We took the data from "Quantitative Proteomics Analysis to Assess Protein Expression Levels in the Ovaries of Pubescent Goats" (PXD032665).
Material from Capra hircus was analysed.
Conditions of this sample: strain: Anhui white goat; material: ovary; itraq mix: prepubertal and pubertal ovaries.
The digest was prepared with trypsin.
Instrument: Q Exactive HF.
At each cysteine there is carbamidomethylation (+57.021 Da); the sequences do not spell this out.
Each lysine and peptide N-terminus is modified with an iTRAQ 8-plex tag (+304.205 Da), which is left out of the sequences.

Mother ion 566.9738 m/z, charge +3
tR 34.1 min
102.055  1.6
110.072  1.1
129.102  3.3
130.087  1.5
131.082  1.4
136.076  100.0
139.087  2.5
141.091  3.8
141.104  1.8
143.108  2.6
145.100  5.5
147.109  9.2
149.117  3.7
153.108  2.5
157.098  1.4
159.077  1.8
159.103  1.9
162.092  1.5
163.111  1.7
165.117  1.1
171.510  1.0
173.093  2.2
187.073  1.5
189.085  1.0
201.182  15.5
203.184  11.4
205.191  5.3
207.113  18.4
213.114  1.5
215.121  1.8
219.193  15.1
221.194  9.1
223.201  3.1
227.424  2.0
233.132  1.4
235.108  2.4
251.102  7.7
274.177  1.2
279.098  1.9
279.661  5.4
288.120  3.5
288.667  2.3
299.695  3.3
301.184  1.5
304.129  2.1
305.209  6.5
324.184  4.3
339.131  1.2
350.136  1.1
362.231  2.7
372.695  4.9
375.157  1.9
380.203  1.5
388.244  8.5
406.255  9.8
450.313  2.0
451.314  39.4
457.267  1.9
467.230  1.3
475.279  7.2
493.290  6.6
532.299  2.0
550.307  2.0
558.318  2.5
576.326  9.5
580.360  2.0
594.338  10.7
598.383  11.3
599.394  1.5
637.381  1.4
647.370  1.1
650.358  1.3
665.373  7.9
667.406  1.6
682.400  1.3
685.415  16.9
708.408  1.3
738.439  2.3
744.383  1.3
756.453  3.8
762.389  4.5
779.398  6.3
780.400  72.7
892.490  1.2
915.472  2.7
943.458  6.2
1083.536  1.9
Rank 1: TSTADYASFK
Probability correct: 99%
Close rivals: nothing close
Modifications: only the fixed ones; Theoretical neutral mass: 1697.9086 Da; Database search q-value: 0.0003; Order not fixed by the main ion series: none
Identified fragments:
136.076: immonium Y
780.400: b5
451.314: y1
207.113: internal-YA-CO
685.415: y3
598.383: y2
594.338: b3
406.255: b1
576.326: b3-H2O
665.373: b4
251.102: internal-DY-CO
475.279: b2-H2O
493.290: b2
305.209: whole tag
943.458: b6
762.389: b5-H2O
756.453: y4
299.695: y2^2
915.472: a6
235.108: internal-YA
738.439: y4-H2O
173.093: internal-TA
279.098: internal-DY
159.077: internal-AS
667.406: y3-H2O
131.082: internal-AS-CO
637.381: a4
350.136: internal-ADY
189.085: internal-ST